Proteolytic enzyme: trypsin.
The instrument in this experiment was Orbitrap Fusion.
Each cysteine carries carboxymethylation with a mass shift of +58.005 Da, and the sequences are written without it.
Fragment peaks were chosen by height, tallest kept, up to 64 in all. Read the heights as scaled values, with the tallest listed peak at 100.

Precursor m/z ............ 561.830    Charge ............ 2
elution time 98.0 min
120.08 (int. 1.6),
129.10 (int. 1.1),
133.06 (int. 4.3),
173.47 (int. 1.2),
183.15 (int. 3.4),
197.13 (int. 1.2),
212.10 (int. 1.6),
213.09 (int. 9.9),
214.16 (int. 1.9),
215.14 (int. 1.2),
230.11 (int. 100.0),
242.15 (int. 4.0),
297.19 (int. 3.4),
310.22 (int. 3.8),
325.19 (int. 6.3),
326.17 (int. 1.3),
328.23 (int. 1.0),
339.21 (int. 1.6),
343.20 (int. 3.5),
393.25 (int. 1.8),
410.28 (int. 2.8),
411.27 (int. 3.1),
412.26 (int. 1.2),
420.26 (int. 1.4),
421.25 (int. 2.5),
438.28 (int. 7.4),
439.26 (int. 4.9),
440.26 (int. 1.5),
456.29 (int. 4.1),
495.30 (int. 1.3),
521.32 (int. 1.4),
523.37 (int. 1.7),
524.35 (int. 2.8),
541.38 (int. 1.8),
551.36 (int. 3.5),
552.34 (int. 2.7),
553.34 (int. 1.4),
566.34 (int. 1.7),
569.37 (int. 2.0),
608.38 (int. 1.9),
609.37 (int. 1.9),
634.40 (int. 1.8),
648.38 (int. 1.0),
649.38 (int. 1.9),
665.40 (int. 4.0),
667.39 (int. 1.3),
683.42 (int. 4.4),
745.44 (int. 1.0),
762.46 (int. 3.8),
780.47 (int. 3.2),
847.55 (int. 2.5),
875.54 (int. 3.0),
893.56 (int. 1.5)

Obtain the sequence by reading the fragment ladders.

Charge 2+ and m/z 561.830 put the neutral mass of the precursor at 1121.645 Da.

Series: y; read from: C-terminus; start: water plus a proton (19.018):
y1 133.06: +114.04 = N
y2 230.11: +97.05 = P
y4 440.26: +210.15 = possibly L/I + P
y ion 667.39: +227.13 = possibly A + R, or L/I + N, or Q + V
Step from the final y ion to the whole peptide (MH+): 455.26 = residues not identified by this step

b ladder (N-terminus first), start = proton (1.007):
b2 242.15: +241.14 = possibly L/I + Q
b3 343.20: +101.05 = T
b4 456.29: +113.09 = L/I
b5 569.37: +113.08 = L/I
b ion 683.42: +114.05 = possibly N, or G + G
b ion 780.47: +97.05 = P
b ion 893.56: +113.09 = L/I
How far from the last b ion to MH+ minus water? 211.08 = possibly N + P

Result: (241.14 Da)TLL(114.05 Da)PLPN, incomplete where a mass is shown. Leu and Ile weigh the same, so both are written L.

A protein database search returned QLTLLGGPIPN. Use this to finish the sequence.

Gap 241.14 -> QL (241.143)
Gap 114.05 -> GG (114.043)
The peptide's calculated mass is 1121.644 Da.

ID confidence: 99%
Assignments:
- y1, 133.06
- LT-H2O internal, 197.13
- y2-H2O, 212.10
- y2-NH3, 213.09
- a2, 214.16
- LT internal, 215.14
- y2, 230.11
- b2, 242.15
- LTL-H2O internal, 310.22
- b3-H2O, 325.19
- b3-NH3, 326.17
- LTL internal, 328.23
- b3, 343.20
- b4-H2O, 438.28
- b4-NH3, 439.26
- y4, 440.26
- b4, 456.29
- a5, 541.38
- b5-H2O, 551.36
- b5-NH3, 552.34
- b5, 569.37
- b6-H2O, 608.38
- b6-NH3, 609.37
- b7-H2O, 665.40
- y7, 667.39
- b7, 683.42
- b8-H2O, 762.46
- b8, 780.47
- b9-H2O, 875.54
- b9, 893.56